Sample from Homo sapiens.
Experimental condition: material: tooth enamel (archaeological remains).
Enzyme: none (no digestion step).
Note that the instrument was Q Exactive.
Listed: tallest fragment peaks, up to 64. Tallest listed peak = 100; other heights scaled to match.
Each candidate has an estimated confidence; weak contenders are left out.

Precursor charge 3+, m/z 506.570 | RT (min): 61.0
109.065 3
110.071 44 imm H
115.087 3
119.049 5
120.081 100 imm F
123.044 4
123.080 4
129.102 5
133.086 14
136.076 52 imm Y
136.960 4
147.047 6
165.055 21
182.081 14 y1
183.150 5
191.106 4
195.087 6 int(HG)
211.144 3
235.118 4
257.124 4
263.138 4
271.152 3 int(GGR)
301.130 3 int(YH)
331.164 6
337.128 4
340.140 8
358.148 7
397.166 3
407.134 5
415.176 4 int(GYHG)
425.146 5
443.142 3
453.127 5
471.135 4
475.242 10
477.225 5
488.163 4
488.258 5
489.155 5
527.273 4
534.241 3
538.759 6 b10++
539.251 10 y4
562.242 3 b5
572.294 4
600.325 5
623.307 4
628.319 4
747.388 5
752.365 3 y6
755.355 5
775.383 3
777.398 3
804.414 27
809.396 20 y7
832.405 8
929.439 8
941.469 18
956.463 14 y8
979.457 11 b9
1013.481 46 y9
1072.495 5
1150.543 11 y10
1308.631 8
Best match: FGYHGFGGRPPYY
Confidence: high, 99%
Formula: C75H92N18O17
Matched intensity: 55%
Organism: Homo sapiens
Precursor neutral mass: 1516.688 Da